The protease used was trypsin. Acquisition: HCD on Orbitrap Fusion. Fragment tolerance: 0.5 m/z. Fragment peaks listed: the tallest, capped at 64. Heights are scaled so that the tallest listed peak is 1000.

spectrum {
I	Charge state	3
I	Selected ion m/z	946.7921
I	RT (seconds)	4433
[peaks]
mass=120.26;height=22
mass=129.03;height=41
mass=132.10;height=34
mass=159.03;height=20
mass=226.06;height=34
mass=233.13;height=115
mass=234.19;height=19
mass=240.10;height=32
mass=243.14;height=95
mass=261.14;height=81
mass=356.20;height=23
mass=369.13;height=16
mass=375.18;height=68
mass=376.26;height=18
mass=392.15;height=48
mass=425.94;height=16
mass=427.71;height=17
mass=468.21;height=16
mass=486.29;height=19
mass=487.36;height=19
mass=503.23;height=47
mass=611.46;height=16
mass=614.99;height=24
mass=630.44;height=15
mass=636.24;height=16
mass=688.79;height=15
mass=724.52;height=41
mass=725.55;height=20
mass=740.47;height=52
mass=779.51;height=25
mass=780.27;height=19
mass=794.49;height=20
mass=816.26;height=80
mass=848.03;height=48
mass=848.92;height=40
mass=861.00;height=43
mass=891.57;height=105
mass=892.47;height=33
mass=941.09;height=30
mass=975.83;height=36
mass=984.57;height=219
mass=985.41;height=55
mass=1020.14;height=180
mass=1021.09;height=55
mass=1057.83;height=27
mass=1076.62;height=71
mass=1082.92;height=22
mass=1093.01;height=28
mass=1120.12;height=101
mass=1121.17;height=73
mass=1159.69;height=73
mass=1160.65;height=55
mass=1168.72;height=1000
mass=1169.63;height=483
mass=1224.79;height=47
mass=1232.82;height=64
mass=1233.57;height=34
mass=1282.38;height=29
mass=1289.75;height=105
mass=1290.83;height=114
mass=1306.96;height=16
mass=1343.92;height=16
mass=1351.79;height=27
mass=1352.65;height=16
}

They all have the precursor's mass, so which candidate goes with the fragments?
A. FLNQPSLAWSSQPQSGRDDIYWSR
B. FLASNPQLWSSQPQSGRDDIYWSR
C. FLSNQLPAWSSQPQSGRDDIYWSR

Candidate A, FLNQPSLAWSSQPQSGRDDIYWSR. b and y ions matched: 16 for A, 10 for B and 10 for C.

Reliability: 0.99
Fragment annotation: W immonium = 159.03 | a(2) = 233.13 | b(2)-H2O = 243.14 | b(2) = 261.14 | b(3) = 375.18 | b(3) isotope = 376.26 | b(4) = 503.23 | y(5) = 724.52 | y(5) isotope = 725.55 | y(12)++ = 740.47 | y(20)+++ = 779.51 | y(14)++ = 848.03 | y(15)++ = 891.57 | y(16)++ = 984.57 | y(17)++ = 1020.14 | y(18)++ = 1076.62 | y(19)++ = 1120.12 | y(20)-H2O++ = 1159.69 | y(20)++ = 1168.72 | y(21)++ = 1232.82 | y(22)++ = 1289.75